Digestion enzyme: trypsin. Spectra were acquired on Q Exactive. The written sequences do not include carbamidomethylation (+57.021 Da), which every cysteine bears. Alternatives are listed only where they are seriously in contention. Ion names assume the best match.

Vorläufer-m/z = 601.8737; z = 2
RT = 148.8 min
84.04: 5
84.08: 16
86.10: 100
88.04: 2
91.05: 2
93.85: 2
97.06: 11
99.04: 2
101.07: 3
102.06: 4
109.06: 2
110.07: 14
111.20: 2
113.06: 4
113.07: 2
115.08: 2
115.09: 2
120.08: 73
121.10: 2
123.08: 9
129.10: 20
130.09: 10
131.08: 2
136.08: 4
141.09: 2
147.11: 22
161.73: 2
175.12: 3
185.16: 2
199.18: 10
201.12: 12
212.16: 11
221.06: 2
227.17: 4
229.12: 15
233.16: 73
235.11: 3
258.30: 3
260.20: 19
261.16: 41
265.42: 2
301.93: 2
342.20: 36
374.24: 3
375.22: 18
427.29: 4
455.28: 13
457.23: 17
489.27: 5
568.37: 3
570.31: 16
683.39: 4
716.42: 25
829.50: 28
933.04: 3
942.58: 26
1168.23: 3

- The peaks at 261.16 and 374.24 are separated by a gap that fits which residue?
  The match is leucine or isoleucine (L/I): gap 113.08, residue mass 113.08.

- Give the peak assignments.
  y1 147.11; y2 260.20; y3 375.22; y6 716.42; y7 829.50; y8 942.58; b2 261.16; b3 374.24; y1-H2O 129.10; y1-NH3 130.09; a2 233.16; internal II-CO 199.18; internal ID-CO 201.12; internal II 227.17; internal ID 229.12; internal IID 342.20; internal IIDL 455.28; internal DLID 457.23; internal FIID 489.27; K-NH3 immonium 84.08; L/I immonium 86.10; D immonium 88.04; F immonium 120.08

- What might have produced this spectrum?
  LFIIDLIDIK
Conf.: 0.98

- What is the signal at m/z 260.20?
  The peak at m/z 260.20 belongs to y2, i.e. the last 2 residues (IK), charge 1+.

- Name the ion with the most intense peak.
  Peak at m/z 86.10, assigned L/I immonium: the immonium ion of leucine or isoleucine.